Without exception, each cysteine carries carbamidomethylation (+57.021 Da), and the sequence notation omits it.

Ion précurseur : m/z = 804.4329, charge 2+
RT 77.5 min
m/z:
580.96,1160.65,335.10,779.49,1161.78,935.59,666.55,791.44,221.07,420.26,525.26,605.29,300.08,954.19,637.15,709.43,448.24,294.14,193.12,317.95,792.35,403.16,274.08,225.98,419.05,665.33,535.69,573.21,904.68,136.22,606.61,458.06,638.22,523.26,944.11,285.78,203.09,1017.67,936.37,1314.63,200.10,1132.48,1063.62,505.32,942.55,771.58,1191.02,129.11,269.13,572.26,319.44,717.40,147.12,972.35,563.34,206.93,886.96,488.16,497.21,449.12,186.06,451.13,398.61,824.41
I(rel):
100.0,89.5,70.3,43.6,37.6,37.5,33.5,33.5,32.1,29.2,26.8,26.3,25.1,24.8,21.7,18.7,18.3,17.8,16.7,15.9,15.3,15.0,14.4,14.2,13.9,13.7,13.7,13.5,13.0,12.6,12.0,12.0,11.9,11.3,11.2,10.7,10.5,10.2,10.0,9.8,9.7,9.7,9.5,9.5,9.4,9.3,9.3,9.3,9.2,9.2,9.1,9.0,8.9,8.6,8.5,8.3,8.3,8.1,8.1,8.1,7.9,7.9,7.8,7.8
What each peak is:
mz,ion
451.13,y3 +LYR
666.55,y5 +SQ
779.49,y6 +I
935.59,y8 +GV
1063.62,y9 +Q
1160.65,y10 +P
580.96,y10^2
221.07,b2 +GY
335.10,b3 +N
448.24,b4 +L
942.55,b9
203.09,b2-18
193.12,a2
420.26,a4
136.22,imm. Y
1161.78,y10+i
Suggested sequence: GYNLPQGVISQLYR [99%]
Chemical formula: C73H114N20O21; Monoisotopic mass: 1606.8467 Da; Error: +2.8 ppm; Cleavages seen: 8 of 13; Precursor neutral mass: 1606.851 Da

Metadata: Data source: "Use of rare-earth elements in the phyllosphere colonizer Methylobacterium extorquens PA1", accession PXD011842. organism=Methylorubrum extorquens PA1. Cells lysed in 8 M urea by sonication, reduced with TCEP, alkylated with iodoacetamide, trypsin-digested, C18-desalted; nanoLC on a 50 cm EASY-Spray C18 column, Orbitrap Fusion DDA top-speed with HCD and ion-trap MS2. Sample conditions: strain: PA1; material: bacterial cells. Peptides were generated by digestion with trypsin. Tandem mass spectra were obtained on Orbitrap Fusion by means of HCD fragmentation. Expect fragment mass errors of up to 0.5 m/z.